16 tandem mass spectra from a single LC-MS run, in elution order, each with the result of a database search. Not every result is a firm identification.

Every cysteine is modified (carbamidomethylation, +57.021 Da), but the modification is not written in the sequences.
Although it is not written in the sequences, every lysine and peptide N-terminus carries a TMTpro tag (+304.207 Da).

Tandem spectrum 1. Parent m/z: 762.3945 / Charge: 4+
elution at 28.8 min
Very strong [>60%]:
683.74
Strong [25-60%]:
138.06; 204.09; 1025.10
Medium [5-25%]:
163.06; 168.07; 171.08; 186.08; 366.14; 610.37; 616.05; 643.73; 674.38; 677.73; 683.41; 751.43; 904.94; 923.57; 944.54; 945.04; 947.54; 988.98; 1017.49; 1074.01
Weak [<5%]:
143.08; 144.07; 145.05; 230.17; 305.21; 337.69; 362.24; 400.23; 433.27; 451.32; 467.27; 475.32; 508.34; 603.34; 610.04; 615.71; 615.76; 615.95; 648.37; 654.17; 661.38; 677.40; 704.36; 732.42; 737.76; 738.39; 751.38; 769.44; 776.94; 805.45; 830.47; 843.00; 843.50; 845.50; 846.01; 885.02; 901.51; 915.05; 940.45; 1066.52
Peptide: NLEKN[Glycan:HexNAc2Hex4Fuc1]STK
Confidence: fairly high
Matched intensity: 56%
Peak identities:
  138.06 ox HexNAc fragment
  144.07 ox HexNAc fragment
  168.07 ox HexNAc-2H2O
  186.08 ox HexNAc-H2O
  204.09 ox HexNAc
  305.21 cleaved tag
  366.14 ox HexHexNAc
  451.32 y1
  616.05 Y0+++
  661.38 b3
  683.74 Y1+++
  732.42 Y1+Fuc+++
  751.43 Y2+++
  805.45 Y3+++
  923.57 Y0++
  1025.10 Y1++

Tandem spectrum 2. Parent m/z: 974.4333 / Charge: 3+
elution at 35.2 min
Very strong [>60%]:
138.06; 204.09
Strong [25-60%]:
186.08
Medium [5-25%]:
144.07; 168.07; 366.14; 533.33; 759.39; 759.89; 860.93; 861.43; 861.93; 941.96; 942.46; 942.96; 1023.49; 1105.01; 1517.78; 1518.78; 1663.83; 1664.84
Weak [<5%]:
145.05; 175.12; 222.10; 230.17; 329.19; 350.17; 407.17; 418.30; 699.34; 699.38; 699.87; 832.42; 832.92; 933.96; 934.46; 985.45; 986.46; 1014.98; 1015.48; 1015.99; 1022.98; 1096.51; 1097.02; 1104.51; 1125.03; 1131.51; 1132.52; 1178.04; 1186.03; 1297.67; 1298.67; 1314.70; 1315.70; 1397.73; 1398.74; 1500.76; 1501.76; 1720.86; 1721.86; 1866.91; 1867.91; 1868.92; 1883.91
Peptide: LDGSTN[Glycan:HexNAc4Hex4Fuc1]FTR
Confidence: fairly high
Matched intensity: 72%
Peak identities:
  138.06 ox HexNAc fragment
  144.07 ox HexNAc fragment
  168.07 ox HexNAc-2H2O
  175.12 y1
  186.08 ox HexNAc-H2O
  204.09 ox HexNAc
  366.14 ox HexHexNAc
  418.30 b1
  533.33 b2
  759.39 Y1++
  832.42 Y1+Fuc++
  832.92 Y1+Fuc++ isotope
  860.93 Y2++
  933.96 Y2+Fuc++
  941.96 Y3++
  942.46 Y3++ isotope
  942.96 Y3++ 2nd isotope
  1022.98 Y4++
  1314.70 Y0
  1315.70 Y0 isotope
  1517.78 Y1
  1518.78 Y1 isotope
  1663.83 Y1+Fuc
  1720.86 Y2
  1866.91 Y2+Fuc
  1867.91 Y2+Fuc isotope
  1868.92 Y2+Fuc 2nd isotope

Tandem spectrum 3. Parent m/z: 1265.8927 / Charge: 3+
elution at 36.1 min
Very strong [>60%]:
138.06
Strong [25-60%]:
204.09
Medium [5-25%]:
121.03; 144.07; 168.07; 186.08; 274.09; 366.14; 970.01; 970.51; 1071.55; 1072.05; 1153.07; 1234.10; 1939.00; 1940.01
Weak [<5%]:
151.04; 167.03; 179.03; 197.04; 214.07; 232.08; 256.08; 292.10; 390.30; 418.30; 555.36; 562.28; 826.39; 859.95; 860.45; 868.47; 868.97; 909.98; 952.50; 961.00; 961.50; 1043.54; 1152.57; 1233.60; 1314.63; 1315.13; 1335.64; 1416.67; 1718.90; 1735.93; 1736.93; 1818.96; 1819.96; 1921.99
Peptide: IHQNITYQVCR carrying about 2060 Da of N-glycan of unsettled composition
Confidence: fairly high
Peak identities:
  138.06 ox HexNAc fragment
  144.07 ox HexNAc fragment
  168.07 ox HexNAc-2H2O
  186.08 ox HexNAc-H2O
  204.09 ox HexNAc
  274.09 ox NeuAc-H2O
  292.10 ox NeuAc
  366.14 ox HexHexNAc
  390.30 a1
  418.30 b1
  555.36 b2
  562.28 y4
  826.39 y6
  868.47 Y0++
  868.97 Y0++ isotope
  970.01 Y1++
  970.51 Y1++ isotope
  1071.55 Y2++
  1072.05 Y2++ isotope
  1152.57 Y3++
  1153.07 Y3++ isotope
  1233.60 Y4++
  1234.10 Y4++ isotope
  1314.63 Y5++
  1315.13 Y5++ isotope
  1735.93 Y0
  1736.93 Y0 isotope
  1939.00 Y1
  1940.01 Y1 isotope

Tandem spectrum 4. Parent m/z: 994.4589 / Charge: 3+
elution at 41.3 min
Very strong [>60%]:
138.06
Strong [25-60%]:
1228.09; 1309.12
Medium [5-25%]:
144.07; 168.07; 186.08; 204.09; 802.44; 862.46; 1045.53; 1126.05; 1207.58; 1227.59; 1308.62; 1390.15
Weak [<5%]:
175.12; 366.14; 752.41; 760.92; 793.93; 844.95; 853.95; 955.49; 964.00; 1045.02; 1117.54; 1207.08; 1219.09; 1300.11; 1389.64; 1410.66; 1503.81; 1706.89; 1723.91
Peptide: no reliable match

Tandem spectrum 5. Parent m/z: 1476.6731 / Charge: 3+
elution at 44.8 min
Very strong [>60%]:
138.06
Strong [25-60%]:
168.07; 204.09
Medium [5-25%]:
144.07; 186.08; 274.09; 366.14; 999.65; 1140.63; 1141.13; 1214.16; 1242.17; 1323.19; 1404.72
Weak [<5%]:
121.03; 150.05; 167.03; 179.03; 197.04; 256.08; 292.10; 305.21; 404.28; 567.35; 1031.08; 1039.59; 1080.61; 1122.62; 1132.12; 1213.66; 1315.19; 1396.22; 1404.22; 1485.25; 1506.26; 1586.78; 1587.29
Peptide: VYKPSAGN[Glycan:HexNAc4Hex5Fuc1NeuAc2]NSLYR
Confidence: fairly high
Matched intensity: 91%
Peak identities:
  138.06 ox HexNAc fragment
  144.07 ox HexNAc fragment
  168.07 ox HexNAc-2H2O
  186.08 ox HexNAc-H2O
  204.09 ox HexNAc
  274.09 ox NeuAc-H2O
  292.10 ox NeuAc
  305.21 cleaved tag
  366.14 ox HexHexNAc
  404.28 b1
  567.35 b2
  999.65 b3
  1140.63 Y1++
  1141.13 Y1++ isotope
  1213.66 Y1+Fuc++
  1214.16 Y1+Fuc++ isotope
  1242.17 Y2++
  1315.19 Y2+Fuc++
  1323.19 Y3++
  1404.22 Y4++
  1404.72 Y4++ isotope
  1485.25 Y5++

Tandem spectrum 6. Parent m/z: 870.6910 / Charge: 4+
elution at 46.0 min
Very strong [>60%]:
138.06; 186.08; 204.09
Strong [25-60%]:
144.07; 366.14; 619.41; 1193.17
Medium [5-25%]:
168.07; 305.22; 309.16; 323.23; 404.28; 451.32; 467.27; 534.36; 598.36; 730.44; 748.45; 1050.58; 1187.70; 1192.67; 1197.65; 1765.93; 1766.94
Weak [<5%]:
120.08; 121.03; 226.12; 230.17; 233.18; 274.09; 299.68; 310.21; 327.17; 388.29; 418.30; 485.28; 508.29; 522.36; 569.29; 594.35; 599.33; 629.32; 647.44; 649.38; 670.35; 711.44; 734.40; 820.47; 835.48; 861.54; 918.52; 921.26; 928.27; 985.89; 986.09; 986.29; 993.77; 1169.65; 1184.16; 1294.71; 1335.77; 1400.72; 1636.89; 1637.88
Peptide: VSGTVSTNFPQTIEPAK and O-linked sugar of composition HexNAc3Hex3 (+1095.397 Da), position not fixed by the fragments
Confidence: fairly high
Peak identities:
  120.08 immonium F
  138.06 ox HexNAc fragment
  144.07 ox HexNAc fragment
  168.07 ox HexNAc-2H2O
  186.08 ox HexNAc-H2O
  204.09 ox HexNAc
  226.12 int(PQ)
  305.22 cleaved tag
  309.16 int(PQT-H2O)
  310.21 y3++
  327.17 int(PQT)
  366.14 ox HexHexNAc
  404.28 b1
  451.32 y1
  522.36 y2
  569.29 int(PQTIE)
  594.35 y8++
  619.41 y3
  649.38 b4
  730.44 b5-H2O
  748.45 b5
  835.48 b6
  861.54 y5
  918.52 b7-H2O
  1050.58 b8
  1169.65 a9
  1187.70 y8
  1192.67 Y0++
  1193.17 Y0++ isotope
  1197.65 b9
  1294.71 b10
  1636.89 b13
  1765.93 b14
  1766.94 b14 isotope

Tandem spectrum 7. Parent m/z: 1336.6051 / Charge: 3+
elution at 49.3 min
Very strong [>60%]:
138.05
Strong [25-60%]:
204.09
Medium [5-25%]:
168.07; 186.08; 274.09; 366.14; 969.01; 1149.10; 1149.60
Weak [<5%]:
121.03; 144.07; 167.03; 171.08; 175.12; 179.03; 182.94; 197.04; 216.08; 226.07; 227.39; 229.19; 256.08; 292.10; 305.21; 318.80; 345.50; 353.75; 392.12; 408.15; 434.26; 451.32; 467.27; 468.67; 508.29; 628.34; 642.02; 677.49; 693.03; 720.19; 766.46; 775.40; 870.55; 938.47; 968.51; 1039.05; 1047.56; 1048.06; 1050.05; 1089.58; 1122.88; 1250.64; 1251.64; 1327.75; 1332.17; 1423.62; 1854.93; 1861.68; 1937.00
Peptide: EGHFYYN[Glycan:HexNAc4Hex5NeuAc1]ISEVK
Confidence: fairly high
Matched intensity: 79%
Peak identities:
  138.05 ox HexNAc fragment
  144.07 ox HexNAc fragment
  168.07 ox HexNAc-2H2O
  186.08 ox HexNAc-H2O
  204.09 ox HexNAc
  274.09 ox NeuAc-H2O
  292.10 ox NeuAc
  305.21 cleaved tag
  366.14 ox HexHexNAc
  434.26 b1
  451.32 y1
  628.34 b3
  766.46 y4
  775.40 b4
  938.47 b5
  1047.56 Y0++
  1048.06 Y0++ isotope
  1149.10 Y1++
  1149.60 Y1++ isotope
  1250.64 Y2++

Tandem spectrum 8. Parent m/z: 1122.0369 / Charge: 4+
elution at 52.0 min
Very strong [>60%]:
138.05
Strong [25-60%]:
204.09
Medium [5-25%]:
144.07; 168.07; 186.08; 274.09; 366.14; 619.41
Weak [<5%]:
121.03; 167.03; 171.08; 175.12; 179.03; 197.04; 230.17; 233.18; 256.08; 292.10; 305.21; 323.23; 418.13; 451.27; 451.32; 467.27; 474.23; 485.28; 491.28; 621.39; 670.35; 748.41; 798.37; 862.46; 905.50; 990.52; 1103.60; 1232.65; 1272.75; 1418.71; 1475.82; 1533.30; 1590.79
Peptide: unknown

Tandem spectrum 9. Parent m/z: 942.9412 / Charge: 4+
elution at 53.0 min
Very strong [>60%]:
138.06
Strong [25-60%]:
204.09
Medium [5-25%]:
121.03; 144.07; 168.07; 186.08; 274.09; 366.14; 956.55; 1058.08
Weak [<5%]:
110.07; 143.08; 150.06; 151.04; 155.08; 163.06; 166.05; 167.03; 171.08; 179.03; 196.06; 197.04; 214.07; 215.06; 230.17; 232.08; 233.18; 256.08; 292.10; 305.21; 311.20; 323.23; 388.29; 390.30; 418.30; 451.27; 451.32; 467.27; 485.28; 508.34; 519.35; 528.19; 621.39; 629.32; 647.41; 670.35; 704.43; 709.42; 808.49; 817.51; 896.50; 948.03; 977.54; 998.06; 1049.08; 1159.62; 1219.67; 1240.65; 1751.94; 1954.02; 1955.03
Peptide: LTQGICLEQNK plus an N-glycan near 1857 Da; its composition is open
Confidence: fairly high
Peak identities:
  138.06 ox HexNAc fragment
  144.07 ox HexNAc fragment
  168.07 ox HexNAc-2H2O
  186.08 ox HexNAc-H2O
  204.09 ox HexNAc
  274.09 ox NeuAc-H2O
  292.10 ox NeuAc
  305.21 cleaved tag
  366.14 ox HexHexNAc
  390.30 a1
  418.30 b1
  451.32 y1
  519.35 b2
  528.19 ox Hex2HexNAc
  647.41 b3
  704.43 b4
  817.51 b5
  956.55 Y0++
  977.54 b6
  1058.08 Y1++
  1159.62 Y2++
  1219.67 b8
  1240.65 Y3++

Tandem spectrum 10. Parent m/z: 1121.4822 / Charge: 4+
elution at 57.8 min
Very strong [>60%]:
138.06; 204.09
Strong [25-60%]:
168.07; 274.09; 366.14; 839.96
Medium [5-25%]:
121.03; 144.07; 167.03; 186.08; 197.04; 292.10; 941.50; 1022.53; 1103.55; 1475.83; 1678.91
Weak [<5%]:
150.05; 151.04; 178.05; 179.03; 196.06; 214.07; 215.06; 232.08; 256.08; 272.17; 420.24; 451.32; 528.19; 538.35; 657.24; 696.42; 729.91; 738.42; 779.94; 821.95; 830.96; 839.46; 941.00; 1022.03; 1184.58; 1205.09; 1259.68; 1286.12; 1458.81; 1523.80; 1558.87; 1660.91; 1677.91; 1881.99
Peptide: DFVNASSK carrying about 3007 Da of N-glycan of unsettled composition
Confidence: fairly high
Peak identities:
  138.06 ox HexNAc fragment
  144.07 ox HexNAc fragment
  168.07 ox HexNAc-2H2O
  186.08 ox HexNAc-H2O
  204.09 ox HexNAc
  274.09 ox NeuAc-H2O
  292.10 ox NeuAc
  366.14 ox HexHexNAc
  420.24 b1
  451.32 y1
  528.19 ox Hex2HexNAc
  538.35 y2
  657.24 ox HexHexNAcNeuAc
  696.42 y4
  738.42 Y0++
  839.96 Y1++
  941.50 Y2++
  1022.53 Y3++
  1103.55 Y4++
  1184.58 Y5++
  1475.83 Y0
  1678.91 Y1
  1881.99 Y2

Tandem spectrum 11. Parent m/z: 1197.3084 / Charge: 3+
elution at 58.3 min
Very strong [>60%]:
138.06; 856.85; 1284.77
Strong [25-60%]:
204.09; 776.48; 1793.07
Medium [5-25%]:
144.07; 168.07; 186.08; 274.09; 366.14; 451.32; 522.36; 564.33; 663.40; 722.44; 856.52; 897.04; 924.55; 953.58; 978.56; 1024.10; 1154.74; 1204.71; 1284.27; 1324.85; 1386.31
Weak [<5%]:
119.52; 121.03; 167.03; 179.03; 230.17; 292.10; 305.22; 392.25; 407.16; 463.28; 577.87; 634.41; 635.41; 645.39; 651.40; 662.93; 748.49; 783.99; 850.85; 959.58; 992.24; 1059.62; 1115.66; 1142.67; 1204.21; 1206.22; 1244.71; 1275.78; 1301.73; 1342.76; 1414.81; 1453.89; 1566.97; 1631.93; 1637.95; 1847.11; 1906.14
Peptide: SATVIPEIEGIKAEAK, carrying O-linked sugar of composition HexNAc2Hex2NeuAc1 (+1021.360 Da) at an undetermined site
Confidence: fairly high
Peak identities:
  138.06 ox HexNAc fragment
  144.07 ox HexNAc fragment
  168.07 ox HexNAc-2H2O
  186.08 ox HexNAc-H2O
  204.09 ox HexNAc
  274.09 ox NeuAc-H2O
  292.10 ox NeuAc
  305.22 cleaved tag
  366.14 ox HexHexNAc
  392.25 b1
  451.32 y1
  463.28 b2
  522.36 y2
  564.33 b3
  577.87 y5++
  634.41 y6++
  635.41 a4
  645.39 b4-H2O
  651.40 y3
  662.93 y7++
  663.40 b4
  722.44 y4
  748.49 a5
  776.48 b5
  783.99 y9++
  856.85 Y0+++
  897.04 y11++
  924.55 Y1+++
  953.58 y12++
  959.58 b13++
  1024.10 b14++
  1059.62 b15++
  1115.66 b8
  1154.74 y5
  1244.71 b9
  1284.77 Y0++
  1301.73 b10
  1324.85 y7
  1386.31 Y1++
  1414.81 b11
  1453.89 y8
  1566.97 y9
  1793.07 y11
  1847.11 b12
  1906.14 y12

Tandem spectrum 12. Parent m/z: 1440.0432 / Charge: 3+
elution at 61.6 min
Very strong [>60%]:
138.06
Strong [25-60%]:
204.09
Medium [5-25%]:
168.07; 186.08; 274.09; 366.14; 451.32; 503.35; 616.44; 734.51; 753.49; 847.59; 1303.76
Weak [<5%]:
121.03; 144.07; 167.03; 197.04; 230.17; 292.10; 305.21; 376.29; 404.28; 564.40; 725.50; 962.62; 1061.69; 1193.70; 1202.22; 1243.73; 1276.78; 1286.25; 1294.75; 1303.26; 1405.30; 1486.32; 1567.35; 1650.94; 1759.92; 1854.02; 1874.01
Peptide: VVLHPN[Glycan:HexNAc4Hex5NeuAc1]YSQVDIGLIK at M+1
Confidence: fairly high
Matched intensity: 93%
Peak identities:
  138.06 ox HexNAc fragment
  144.07 ox HexNAc fragment
  168.07 ox HexNAc-2H2O
  186.08 ox HexNAc-H2O
  204.09 ox HexNAc
  274.09 ox NeuAc-H2O
  292.10 ox NeuAc
  305.21 cleaved tag
  366.14 ox HexHexNAc
  376.29 a1
  404.28 b1
  451.32 y1
  503.35 b2
  564.40 y2
  616.44 b3
  725.50 a4
  734.51 y4
  753.49 b4
  847.59 y5
  962.62 y6
  1061.69 y7
  1202.22 Y0++
  1276.78 y9
  1303.76 Y1++
  1405.30 Y2++
  1486.32 Y3++
  1567.35 Y4++
  1650.94 y12

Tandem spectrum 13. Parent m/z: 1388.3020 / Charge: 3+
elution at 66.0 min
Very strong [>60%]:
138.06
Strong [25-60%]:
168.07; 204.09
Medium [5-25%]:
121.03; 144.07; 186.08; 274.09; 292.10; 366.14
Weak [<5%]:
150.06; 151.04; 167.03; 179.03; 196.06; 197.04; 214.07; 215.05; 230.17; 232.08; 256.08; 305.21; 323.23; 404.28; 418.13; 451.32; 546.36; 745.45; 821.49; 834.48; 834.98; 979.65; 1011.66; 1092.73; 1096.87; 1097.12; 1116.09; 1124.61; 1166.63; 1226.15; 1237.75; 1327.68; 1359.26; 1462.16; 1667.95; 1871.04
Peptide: AGLQAFFQVQECN[Glycan:HexNAc4Hex5NeuAc1]K at M+1
Confidence: fairly high
Matched intensity: 80%
Peak identities:
  138.06 ox HexNAc fragment
  144.07 ox HexNAc fragment
  168.07 ox HexNAc-2H2O
  186.08 ox HexNAc-H2O
  204.09 ox HexNAc
  274.09 ox NeuAc-H2O
  292.10 ox NeuAc
  305.21 cleaved tag
  366.14 ox HexHexNAc
  451.32 y1
  546.36 b3
  745.45 b5
  1124.61 Y0++
  1226.15 Y1++
  1327.68 Y2++

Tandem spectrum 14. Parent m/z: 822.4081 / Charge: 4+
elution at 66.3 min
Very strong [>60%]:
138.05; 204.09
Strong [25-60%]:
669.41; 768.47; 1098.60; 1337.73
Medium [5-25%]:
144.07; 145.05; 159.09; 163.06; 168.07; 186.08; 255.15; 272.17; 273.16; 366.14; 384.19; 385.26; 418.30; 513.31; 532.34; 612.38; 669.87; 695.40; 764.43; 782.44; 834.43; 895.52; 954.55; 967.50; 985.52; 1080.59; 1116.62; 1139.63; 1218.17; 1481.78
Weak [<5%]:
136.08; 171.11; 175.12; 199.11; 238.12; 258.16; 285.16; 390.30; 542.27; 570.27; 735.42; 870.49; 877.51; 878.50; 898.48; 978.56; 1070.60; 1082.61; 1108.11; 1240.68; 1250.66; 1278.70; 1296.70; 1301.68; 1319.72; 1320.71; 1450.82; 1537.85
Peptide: LN[Glycan:HexNAc2Hex4]YSLPTGQWVGVQLPR
Confidence: fairly high
Matched intensity: 81%
Peak identities:
  136.08 immonium Y
  138.05 ox HexNAc fragment
  144.07 ox HexNAc fragment
  159.09 immonium W
  168.07 ox HexNAc-2H2O
  171.11 int(PT-CO)
  175.12 y1
  186.08 ox HexNAc-H2O
  199.11 int(PT)
  204.09 ox HexNAc
  255.15 y2-NH3
  272.17 y2
  285.16 int(GVQ)
  366.14 ox HexHexNAc
  384.19 int(PTGQ)
  385.26 y3
  390.30 a1
  418.30 b1
  513.31 y4
  532.34 b2
  570.27 int(PTGQW)
  612.38 y5
  669.41 y6
  695.40 b3
  764.43 b4-H2O
  768.47 y7
  782.44 b4
  877.51 b5-H2O
  878.50 b5-NH3
  895.52 b5
  954.55 y8
  1082.61 y9
  1116.62 Y0++
  1139.63 y10
  1218.17 Y1++
  1240.68 y11
  1278.70 b9
  1319.72 y12-H2O
  1320.71 y12-NH3
  1337.73 y12
  1450.82 y13
  1537.85 y14

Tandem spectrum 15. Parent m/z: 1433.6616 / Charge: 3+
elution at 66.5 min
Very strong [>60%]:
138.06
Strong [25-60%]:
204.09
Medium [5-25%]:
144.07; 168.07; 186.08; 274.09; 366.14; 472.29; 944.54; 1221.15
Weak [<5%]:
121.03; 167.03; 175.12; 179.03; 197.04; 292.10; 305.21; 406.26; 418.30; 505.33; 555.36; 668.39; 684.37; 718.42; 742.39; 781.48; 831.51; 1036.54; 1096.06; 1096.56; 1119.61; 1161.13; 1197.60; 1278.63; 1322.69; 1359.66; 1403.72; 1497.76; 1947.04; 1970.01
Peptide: TVYLYPNQTGLPDPLSR with an N-glycan of about 2061 Da, composition not settled
Confidence: fairly high
Peak identities:
  138.06 ox HexNAc fragment
  144.07 ox HexNAc fragment
  168.07 ox HexNAc-2H2O
  175.12 y1
  186.08 ox HexNAc-H2O
  204.09 ox HexNAc
  305.21 cleaved tag
  366.14 ox HexHexNAc
  406.26 b1
  472.29 y4
  505.33 b2
  668.39 b3
  684.37 y6
  781.48 b4
  944.54 b5
  1119.61 Y0++
  1221.15 Y1++
  1322.69 Y2++
  1403.72 Y3++

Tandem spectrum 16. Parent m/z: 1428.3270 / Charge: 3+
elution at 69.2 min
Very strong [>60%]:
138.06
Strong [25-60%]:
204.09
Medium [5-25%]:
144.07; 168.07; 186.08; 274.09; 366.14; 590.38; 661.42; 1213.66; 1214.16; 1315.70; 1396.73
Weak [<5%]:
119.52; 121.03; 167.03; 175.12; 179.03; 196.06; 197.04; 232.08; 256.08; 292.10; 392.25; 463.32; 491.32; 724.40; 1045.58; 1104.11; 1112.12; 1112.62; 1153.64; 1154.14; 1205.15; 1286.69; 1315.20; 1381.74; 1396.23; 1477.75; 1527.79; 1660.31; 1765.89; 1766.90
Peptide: SVVAPATDGGLN[Glycan:HexNAc4Hex5Fuc1NeuAc1]LTSTFLR
Confidence: fairly high
Matched intensity: 88%
Peak identities:
  138.06 ox HexNAc fragment
  144.07 ox HexNAc fragment
  168.07 ox HexNAc-2H2O
  175.12 y1
  186.08 ox HexNAc-H2O
  204.09 ox HexNAc
  274.09 ox NeuAc-H2O
  292.10 ox NeuAc
  366.14 ox HexHexNAc
  392.25 b1
  463.32 a2
  491.32 b2
  590.38 b3
  661.42 b4
  724.40 y6
  1045.58 b8
  1112.12 Y0++
  1112.62 Y0++ isotope
  1213.66 Y1++
  1214.16 Y1++ isotope
  1286.69 Y1+Fuc++
  1315.20 Y2++
  1396.23 Y3++
  1396.73 Y3++ isotope

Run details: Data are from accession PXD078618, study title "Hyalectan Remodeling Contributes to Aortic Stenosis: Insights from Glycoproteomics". Sample species: Homo sapiens. Conditions of this sample: material: aortic valve leaflet; extract: guanidine HCl extract, glycopeptide enriched (HILIC-Z); multiplexed groups: control valve, noncalcified and calcified regions of diseased valve, pooled reference. The protease used was trypsin. Tandem mass spectra were obtained on Orbitrap Ascend by means of HCD fragmentation.